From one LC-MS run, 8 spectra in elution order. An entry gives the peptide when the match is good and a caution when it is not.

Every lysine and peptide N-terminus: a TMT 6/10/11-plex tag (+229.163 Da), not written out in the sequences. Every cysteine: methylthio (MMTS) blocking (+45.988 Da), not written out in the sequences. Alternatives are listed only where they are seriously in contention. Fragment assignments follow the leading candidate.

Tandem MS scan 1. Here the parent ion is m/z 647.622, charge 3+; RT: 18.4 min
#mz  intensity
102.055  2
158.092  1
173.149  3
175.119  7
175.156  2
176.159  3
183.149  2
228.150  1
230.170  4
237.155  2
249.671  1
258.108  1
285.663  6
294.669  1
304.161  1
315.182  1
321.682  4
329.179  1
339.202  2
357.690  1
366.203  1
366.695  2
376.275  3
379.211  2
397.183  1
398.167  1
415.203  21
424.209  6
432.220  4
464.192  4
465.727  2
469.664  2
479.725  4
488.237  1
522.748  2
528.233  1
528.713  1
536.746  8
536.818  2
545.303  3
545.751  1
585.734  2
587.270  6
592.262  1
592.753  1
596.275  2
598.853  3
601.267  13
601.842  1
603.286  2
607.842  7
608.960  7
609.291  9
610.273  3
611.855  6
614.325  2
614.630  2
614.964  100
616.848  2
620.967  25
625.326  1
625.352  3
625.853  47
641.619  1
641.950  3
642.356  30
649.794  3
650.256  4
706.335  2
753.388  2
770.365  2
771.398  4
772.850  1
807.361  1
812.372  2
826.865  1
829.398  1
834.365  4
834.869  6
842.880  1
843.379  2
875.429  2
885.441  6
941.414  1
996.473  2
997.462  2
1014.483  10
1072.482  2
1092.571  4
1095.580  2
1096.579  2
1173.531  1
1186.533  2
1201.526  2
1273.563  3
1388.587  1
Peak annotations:
175.119: y1
304.161: y2
432.220: y3
545.303: y4
642.356: y5
321.682: y5 2+
771.398: y6
885.441: y7
1014.483: y8
1186.533: y10
1273.563: y11
1388.587: y12
772.850: y13 2+
464.192: b6 2+
528.713: b7 2+
585.734: b8 2+
650.256: b9 2+
158.092: y1-NH3
625.326: y5-NH3
753.388: y6-H2O
996.473: y8-H2O
997.462: y8-NH3
228.150: b2-H3PO4 2+
285.663: b3-H3PO4 2+
329.179: b4-H3PO4 2+
357.690: b5-H3PO4 2+
398.167: b5-NH3 2+
829.398: b6-H3PO4
415.203: b6-H3PO4 2+
479.725: b7-H3PO4 2+
1072.482: b8-H3PO4
536.746: b8-H3PO4 2+
1201.526: b9-H3PO4
601.267: b9-H3PO4 2+
649.794: b10-H3PO4 2+
706.335: b11-H3PO4 2+
770.365: b12-H3PO4 2+
614.964: precursor-H3PO4 3+
641.619: precursor-H2O 3+
641.950: precursor-NH3 3+
258.108: internal-QE
339.202: internal-PIQ
102.055: imm E
230.170: cleaved tag
Match: S[Phospho]RDSGDENEPIQER (confidence 0.98)
Modifications: phosphorylation on S1 | Explained intensity: 58% | Bonds covered: 12 of 13

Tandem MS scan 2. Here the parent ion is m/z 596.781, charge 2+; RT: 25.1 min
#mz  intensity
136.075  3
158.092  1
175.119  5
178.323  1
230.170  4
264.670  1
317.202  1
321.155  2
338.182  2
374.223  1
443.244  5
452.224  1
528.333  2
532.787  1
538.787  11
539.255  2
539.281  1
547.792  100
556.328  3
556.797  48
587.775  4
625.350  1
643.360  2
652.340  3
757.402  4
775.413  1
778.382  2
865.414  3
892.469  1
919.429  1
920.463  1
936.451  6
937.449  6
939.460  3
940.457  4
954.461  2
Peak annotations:
175.119: y1
338.182: y2
452.224: y3
539.255: y4
652.340: y5
317.202: b1
374.223: b2
158.092: y1-NH3
321.155: y2-NH3
778.382: y7-H3PO4
443.244: b3-H3PO4
556.328: b4-H3PO4
643.360: b5-H3PO4
757.402: b6-H3PO4
920.463: b7-H3PO4
547.792: precursor-H3PO4 2+
587.775: precursor-H2O 2+
136.075: imm Y
230.170: cleaved tag
Match: SGS[Phospho]ISNYR (confidence 0.99)
Modifications: phosphorylation on S3 | Explained intensity: 60% | Bonds covered: 7 of 7

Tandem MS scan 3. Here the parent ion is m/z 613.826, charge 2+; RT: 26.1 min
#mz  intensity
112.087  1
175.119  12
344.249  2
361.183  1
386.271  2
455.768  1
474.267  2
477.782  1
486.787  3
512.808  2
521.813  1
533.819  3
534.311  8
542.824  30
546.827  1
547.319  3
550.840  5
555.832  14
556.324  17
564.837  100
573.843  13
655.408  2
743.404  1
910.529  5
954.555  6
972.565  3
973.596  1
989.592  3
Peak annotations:
175.119: y1
361.183: y3
474.267: y4
386.271: b1
743.404: y7-H3PO4
655.408: b4-H3PO4
954.555: b7-H3PO4
477.782: b7-H3PO4 2+
564.837: precursor-H3PO4 2+
112.087: imm R-NH3
Match: RVTS[Phospho]IADR (confidence 0.70); alternatively RVT[Phospho]SIADR (confidence 0.30)
The doubt is over which residue is modified.

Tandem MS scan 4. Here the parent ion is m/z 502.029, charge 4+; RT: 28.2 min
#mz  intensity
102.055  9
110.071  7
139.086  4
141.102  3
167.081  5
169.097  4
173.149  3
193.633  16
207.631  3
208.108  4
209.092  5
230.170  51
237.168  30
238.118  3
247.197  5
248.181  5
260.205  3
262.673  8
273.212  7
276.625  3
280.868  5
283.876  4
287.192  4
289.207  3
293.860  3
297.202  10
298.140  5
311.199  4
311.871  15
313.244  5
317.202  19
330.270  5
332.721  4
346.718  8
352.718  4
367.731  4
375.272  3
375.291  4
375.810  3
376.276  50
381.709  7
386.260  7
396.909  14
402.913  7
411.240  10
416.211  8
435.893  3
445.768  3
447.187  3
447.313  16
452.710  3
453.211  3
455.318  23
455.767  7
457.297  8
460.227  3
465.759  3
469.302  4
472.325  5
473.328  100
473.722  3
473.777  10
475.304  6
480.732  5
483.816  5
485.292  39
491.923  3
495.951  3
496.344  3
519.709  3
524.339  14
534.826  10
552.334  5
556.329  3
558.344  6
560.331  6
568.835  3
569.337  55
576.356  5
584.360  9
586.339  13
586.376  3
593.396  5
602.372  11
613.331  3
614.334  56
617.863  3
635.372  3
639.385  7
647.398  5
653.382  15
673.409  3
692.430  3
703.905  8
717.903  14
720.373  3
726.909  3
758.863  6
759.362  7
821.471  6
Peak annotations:
376.276: y1
473.328: y2
237.168: y2 2+
602.372: y3
673.409: y4
317.202: b1
485.292: b3
614.334: b4
534.826: b6 2+
455.318: y2-H2O
584.360: y3-H2O
460.227: y6-H2O 2+
647.398: y8-H3PO4 2+
569.337: b7-H3PO4 2+
617.863: b8-H3PO4 2+
653.382: b9-H3PO4 2+
717.903: b10-H3PO4 2+
289.207: a1
386.260: a2
457.297: a3
586.339: a4
141.102: internal-PA-CO
169.097: internal-PA
298.140: internal-PAE
102.055: imm E
230.170: cleaved tag
Match: SPAEPKS[Phospho]PAEPK (confidence 0.99)
Modifications: phosphorylation on S7 | Explained intensity: 58% | Bonds covered: 8 of 11

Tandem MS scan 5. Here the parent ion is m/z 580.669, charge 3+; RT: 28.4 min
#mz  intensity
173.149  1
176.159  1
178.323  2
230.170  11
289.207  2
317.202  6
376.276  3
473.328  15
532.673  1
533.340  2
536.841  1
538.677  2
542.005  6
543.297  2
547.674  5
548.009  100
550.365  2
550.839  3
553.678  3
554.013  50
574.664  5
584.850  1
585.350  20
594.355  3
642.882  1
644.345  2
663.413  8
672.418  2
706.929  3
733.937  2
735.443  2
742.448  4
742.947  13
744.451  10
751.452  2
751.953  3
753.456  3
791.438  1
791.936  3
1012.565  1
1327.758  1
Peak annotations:
376.276: y1
473.328: y2
317.202: b1
543.297: b3
644.345: b4
550.839: b6 2+
550.365: y6-H3PO4 2+
663.413: y8-H3PO4 2+
585.350: b7-H3PO4 2+
289.207: a1
548.009: precursor-H3PO4 3+
574.664: precursor-H2O 3+
230.170: cleaved tag
Match: SPETVKS[Phospho]PK (confidence 0.98)
Modifications: phosphorylation on S7 | Explained intensity: 57% | Bonds covered: 6 of 8

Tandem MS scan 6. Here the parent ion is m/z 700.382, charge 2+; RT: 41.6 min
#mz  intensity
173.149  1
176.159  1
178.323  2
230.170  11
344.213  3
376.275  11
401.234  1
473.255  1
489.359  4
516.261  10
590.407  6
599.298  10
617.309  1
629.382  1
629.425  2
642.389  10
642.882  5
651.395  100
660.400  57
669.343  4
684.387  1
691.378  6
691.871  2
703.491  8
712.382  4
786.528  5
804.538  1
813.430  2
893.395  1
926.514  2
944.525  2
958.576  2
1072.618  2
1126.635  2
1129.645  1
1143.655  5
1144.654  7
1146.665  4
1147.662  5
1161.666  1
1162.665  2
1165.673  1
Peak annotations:
376.275: y1
489.359: y2
590.407: y3
703.491: y4
344.213: b1
401.234: b2
516.261: b3
786.528: y5-H3PO4
958.576: y7-H3PO4
599.298: b4-H3PO4
712.382: b5-H3PO4
813.430: b6-H3PO4
893.395: b6-H2O
926.514: b7-H3PO4
651.395: precursor-H3PO4 2+
691.378: precursor-H2O 2+
691.871: precursor-NH3 2+
230.170: cleaved tag
Match: NGDT[Phospho]ITIK (confidence 0.99)
Modifications: phosphorylation on T4 | Explained intensity: 61% | Bonds covered: 7 of 7

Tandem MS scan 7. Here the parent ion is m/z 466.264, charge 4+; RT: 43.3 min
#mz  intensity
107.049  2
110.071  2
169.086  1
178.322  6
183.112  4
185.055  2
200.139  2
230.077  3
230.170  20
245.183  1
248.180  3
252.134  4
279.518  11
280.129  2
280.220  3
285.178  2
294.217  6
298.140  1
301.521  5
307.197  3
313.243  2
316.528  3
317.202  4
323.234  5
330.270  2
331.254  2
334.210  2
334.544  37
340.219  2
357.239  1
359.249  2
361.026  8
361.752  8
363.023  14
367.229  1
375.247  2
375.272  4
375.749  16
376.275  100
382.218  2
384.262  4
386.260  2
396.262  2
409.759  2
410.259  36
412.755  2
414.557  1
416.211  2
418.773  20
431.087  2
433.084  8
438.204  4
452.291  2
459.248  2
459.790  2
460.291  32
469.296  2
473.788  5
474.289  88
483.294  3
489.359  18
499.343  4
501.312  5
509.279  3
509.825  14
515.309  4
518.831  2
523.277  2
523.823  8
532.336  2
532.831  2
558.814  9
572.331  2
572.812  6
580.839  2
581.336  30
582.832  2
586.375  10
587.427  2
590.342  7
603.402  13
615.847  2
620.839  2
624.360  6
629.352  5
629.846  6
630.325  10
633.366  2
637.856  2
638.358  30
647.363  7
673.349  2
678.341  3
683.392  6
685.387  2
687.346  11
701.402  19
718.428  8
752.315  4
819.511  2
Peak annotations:
376.275: y1
489.359: y2
245.183: y2 2+
603.402: y3
718.428: y4
587.427: b1
294.217: b1 2+
375.749: b2 2+
459.248: b3 2+
523.277: b4 2+
572.812: b5 2+
630.325: b6 2+
687.346: b7 2+
359.249: y1-NH3
586.375: y3-NH3
701.402: y4-NH3
819.511: b3-H3PO4
410.259: b3-H3PO4 2+
474.289: b4-H3PO4 2+
523.823: b5-H3PO4 2+
581.336: b6-H3PO4 2+
638.358: b7-H3PO4 2+
678.341: b7-H2O 2+
230.077: internal-DN
230.170: cleaved tag
Match: KYS[Phospho]QVDNLK (confidence 0.99)
Modifications: phosphorylation on S3 | Explained intensity: 56% | Bonds covered: 8 of 8

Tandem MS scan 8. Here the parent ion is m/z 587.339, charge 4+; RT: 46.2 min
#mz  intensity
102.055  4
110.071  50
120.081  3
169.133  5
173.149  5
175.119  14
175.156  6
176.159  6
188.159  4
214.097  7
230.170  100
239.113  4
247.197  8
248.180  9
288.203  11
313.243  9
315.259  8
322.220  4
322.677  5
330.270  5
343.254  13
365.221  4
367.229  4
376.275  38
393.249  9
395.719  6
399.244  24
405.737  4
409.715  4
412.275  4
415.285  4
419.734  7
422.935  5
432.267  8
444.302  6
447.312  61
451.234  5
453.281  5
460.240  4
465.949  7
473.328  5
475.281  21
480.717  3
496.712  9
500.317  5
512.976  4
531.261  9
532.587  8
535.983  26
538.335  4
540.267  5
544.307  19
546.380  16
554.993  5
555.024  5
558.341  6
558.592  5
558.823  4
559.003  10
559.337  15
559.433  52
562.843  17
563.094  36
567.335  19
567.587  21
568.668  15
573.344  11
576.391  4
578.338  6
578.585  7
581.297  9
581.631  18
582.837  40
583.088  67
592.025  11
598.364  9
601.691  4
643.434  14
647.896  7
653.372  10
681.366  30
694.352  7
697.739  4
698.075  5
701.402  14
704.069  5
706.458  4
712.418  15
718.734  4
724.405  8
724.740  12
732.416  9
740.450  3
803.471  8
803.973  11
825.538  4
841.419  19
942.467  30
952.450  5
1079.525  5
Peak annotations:
376.275: y1
447.312: y2
546.380: y3
643.434: y4
322.220: y4 2+
444.302: b2
573.344: b3
701.402: b4
419.734: b5 2+
598.364: b6 2+
399.244: b6 3+
647.896: b7 2+
432.267: b7 3+
712.418: b8 2+
475.281: b8 3+
512.976: b9 3+
825.538: y6-H3PO4
803.471: b10-H3PO4 2+
562.843: precursor-H3PO4 4+
582.837: precursor-H2O 4+
583.088: precursor-NH3 4+
102.055: imm E
110.071: imm H
230.170: cleaved tag
563.094: precursor-H3PO4 4+ iso1
803.973: b10-H3PO4 2+ iso1
Match: TLEQHKVELS[Phospho]PVAK (confidence 0.98)
Modifications: phosphorylation on S10 | Explained intensity: 48% | Bonds covered: 12 of 13

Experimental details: The biological source of the sample is Mus musculus. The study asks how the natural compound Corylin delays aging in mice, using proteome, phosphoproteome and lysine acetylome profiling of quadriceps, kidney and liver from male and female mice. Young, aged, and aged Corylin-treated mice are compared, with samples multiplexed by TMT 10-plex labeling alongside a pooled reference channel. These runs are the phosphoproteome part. The sample: strain: C57BL/6J; material: quadriceps muscle; extract: TiO2 phosphopeptide enrichment (acetyl-lysine flow-through); sex: female; mixed groups: young, aged, aged + Corylin, pooled reference. Enzyme used for proteolysis: trypsin. The measurements were made on Orbitrap Fusion Lumos.